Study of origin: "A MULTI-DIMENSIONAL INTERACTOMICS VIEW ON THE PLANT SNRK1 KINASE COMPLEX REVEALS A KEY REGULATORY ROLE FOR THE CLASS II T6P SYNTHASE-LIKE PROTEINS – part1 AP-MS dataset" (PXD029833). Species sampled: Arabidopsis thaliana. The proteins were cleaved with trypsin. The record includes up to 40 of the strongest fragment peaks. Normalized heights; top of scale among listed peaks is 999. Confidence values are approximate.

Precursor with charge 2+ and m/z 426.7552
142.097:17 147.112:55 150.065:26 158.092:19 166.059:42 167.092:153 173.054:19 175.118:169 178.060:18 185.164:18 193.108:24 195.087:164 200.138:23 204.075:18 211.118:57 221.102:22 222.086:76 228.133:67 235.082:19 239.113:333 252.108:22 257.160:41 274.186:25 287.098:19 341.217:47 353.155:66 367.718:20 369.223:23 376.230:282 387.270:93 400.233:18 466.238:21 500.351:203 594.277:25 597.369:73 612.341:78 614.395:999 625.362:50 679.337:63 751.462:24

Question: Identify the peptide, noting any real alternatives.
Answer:
- THNLIVR (0.99)

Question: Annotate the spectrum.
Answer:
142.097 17 ?
147.112 55 ?
150.065 26 ?
158.092 19 y1-NH3
166.059 42 ?
167.092 153 ?
173.054 19 ?
175.118 169 y1
178.060 18 ?
185.164 18 ?
193.108 24 ?
195.087 164 ?
200.138 23 int(NL-CO)
204.075 18 ?
211.118 57 a2
221.102 22 b2-H2O
222.086 76 ?
228.133 67 int(NL)
235.082 19 ?
239.113 333 b2
252.108 22 int(HN)
257.160 41 y2-NH3
274.186 25 y2
287.098 19 ?
341.217 47 int(NLI)
353.155 66 b3
367.718 20 y6-NH3(2+)
369.223 23 ?
376.230 282 y6(2+)
387.270 93 y3
400.233 18 ?
466.238 21 b4
500.351 203 y4
594.277 25 ?
597.369 73 y5-NH3
612.341 78 ?
614.395 999 y5
625.362 50 ?
679.337 63 ?
751.462 24 ?